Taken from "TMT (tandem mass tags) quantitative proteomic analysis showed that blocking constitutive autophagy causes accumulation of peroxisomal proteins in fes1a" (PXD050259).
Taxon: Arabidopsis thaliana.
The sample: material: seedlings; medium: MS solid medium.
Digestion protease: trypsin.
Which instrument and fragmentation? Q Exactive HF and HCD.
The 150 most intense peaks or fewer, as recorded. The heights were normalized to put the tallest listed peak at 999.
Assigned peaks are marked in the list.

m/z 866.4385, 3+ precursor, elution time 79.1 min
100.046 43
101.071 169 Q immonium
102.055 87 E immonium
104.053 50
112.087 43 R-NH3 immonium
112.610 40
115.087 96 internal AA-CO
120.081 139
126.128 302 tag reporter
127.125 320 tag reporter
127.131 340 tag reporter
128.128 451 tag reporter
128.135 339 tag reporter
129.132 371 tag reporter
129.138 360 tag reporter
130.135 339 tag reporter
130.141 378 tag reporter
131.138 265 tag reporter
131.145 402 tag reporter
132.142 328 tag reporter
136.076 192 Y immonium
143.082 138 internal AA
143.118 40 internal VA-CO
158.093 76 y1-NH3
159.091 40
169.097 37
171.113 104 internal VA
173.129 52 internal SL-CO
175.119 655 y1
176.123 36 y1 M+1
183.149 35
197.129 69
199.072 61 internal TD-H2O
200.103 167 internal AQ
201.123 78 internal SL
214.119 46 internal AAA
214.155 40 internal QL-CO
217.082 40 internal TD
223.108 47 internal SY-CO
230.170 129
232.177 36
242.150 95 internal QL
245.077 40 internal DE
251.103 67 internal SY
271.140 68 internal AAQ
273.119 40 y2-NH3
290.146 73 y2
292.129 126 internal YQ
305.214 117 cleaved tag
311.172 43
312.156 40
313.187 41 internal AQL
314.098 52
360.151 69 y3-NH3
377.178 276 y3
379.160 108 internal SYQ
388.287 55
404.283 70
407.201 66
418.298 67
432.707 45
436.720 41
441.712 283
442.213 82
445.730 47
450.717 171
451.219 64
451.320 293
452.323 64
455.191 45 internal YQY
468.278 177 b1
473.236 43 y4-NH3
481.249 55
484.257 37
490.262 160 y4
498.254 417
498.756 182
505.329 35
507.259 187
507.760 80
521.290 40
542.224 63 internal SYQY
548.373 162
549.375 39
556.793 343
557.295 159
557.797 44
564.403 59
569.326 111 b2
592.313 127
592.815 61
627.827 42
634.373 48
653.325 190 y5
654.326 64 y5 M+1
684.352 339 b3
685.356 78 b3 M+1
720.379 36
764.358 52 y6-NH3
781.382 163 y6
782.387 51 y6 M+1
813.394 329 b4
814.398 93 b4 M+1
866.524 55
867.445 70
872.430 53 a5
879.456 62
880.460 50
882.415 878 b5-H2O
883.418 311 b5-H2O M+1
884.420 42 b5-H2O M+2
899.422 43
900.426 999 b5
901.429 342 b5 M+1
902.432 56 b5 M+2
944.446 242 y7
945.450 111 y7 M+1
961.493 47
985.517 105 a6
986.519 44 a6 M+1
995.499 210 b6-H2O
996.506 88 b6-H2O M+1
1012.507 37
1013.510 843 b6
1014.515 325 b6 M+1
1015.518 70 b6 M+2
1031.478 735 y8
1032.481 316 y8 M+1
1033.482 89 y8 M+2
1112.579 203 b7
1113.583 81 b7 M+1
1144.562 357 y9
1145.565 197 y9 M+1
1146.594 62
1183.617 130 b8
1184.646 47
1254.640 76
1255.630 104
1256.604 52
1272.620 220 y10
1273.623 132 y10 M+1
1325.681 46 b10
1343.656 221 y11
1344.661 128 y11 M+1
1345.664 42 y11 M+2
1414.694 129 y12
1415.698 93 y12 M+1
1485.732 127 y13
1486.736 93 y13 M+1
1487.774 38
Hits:
- (+304.21)-YTDESLVAAAQLSYQYISDR (confidence 0.99)
Mods: a TMTpro tag on the N-terminus; Elemental formula: C109[13C]7H178N26[15N]2O39; Calculated monoisotopic mass: 2596.2982 Da; Explained intensity: 78%; Backbone bonds with an ion: 19 of 19; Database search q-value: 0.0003; Protein match: Chaperone protein ClpC1, chloroplastic (CLPC1, Q9FI56); Protein positions: 460-479; Measured neutral mass: 2596.294 Da; Order taken from the database: none